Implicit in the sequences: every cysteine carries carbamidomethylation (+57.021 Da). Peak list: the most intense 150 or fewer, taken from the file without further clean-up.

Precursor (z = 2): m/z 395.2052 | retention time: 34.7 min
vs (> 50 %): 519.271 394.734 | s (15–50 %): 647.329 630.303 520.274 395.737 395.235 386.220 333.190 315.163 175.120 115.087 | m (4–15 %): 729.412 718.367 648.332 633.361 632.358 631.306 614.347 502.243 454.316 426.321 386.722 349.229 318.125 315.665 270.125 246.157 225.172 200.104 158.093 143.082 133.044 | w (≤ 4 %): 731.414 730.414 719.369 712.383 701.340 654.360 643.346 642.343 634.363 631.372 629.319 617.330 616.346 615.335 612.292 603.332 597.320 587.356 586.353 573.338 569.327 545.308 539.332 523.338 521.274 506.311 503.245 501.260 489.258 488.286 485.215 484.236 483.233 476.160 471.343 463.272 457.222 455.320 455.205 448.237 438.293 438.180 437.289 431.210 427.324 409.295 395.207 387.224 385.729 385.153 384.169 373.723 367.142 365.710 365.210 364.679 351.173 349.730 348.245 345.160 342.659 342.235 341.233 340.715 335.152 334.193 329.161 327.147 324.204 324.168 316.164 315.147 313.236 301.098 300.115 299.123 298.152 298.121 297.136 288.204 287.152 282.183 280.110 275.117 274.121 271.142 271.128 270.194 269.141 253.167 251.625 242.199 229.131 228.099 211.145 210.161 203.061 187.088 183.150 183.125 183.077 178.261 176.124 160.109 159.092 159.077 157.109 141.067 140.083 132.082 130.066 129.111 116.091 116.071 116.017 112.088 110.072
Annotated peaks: 175.120 y1 +R, 246.157 y2 +A, 333.190 y3 +S, 519.271 y4 +W, 647.329 y5 +Q, 324.168 y5^2+, 718.367 y6 +A, 143.082 b2 +AA, 271.142 b3 +Q, 457.222 b4 +W, 157.109 y1-H2O, 158.093 y1-NH3, 229.131 y2-NH3, 501.260 y4-H2O, 502.243 y4-NH3, 251.625 y4-NH3^2+, 629.319 y5-H2O, 630.303 y5-NH3, 315.163 y5-H2O^2+, 701.340 y6-NH3, 351.173 y6-NH3^2+, 115.087 a2, 395.207 p^2+, 141.067 internal SA-H2O, 159.077 internal SA, 200.104 internal AQ, 274.121 internal WS, 287.152 internal QW-CO, 315.147 internal QW, 327.147 internal WSA-H2O, 345.160 internal WSA, 112.088 imm(R-NH3), 159.092 imm(W), 116.091 a2 isotope, 176.124 y1 isotope, 315.665 y5-H2O^2+ isotope, 316.164 y5-H2O^2+ 2nd isotope, 334.193 y3 isotope, 503.245 y4-NH3 isotope, 520.274 y4 isotope, 521.274 y4 2nd isotope, 631.306 y5-NH3 isotope, 648.332 y5 isotope, 719.369 y6 isotope
Best match: AAQWSAR
Estimated confidence: 99%
Chemical formula: C34H52N12O10
Monoisotopic mass: 788.3929 Da
Backbone bonds with an ion: 6 of 6
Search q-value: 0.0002
Source protein: Probable oxidoreductase protein (RHE_CH04054, Q2K2Y8)
Protein positions: 144-150
Measured neutral mass: 788.396 Da

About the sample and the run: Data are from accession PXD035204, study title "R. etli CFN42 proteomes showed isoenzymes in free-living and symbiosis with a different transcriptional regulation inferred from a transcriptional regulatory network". The sample was sourced from Rhizobium etli CFN 42. Conditions of this sample: strain: CFN42; material: bacteroids from root nodules; setting: symbiosis with Phaseolus vulgaris; time: 18 days post-inoculation. The proteins underwent trypsin digestion. Fragment spectra were generated by HCD and measured on LTQ.